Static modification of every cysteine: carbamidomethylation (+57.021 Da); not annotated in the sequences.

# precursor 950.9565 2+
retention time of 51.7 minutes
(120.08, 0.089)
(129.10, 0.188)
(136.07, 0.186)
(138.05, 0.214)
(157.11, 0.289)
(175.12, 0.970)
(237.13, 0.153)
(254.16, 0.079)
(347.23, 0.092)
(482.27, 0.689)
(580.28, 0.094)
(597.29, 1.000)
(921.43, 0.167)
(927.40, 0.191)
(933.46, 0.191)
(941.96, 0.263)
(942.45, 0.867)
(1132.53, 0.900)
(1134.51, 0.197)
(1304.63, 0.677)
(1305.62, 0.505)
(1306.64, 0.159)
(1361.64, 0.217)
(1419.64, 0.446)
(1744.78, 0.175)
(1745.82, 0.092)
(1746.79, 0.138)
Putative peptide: RPIDDGGSEITGYHVER
Confidence in the match: 0.90
Competing matches: none
Monoisotopic mass: 1899.9075 Da
Precursor mass error: -4.8 ppm
Share of listed intensity explained: 68%
Backbone bonds with an ion: 7 of 16
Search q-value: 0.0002
Peak assignments: {"y1": 175.12, "y12": 1304.63, "y13": 1419.64, "y16": 1744.78, "b2": 254.16, "b4": 482.27, "b5": 597.29, "b9": 927.40, "b13": 1361.64, "y1-H2O": 157.11, "b2-NH3": 237.13, "b5-NH3": 580.28, "parent-H2O^2+": 941.96, "parent-NH3^2+": 942.45, "Imm-Y": 136.07}

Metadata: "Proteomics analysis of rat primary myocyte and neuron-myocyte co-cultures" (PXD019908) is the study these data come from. Biological source: Rattus norvegicus. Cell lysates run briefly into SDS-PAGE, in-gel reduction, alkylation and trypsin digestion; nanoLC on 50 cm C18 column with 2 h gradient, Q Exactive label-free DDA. Peptides were produced with trypsin as the protease. Acquisition was done on Q Exactive.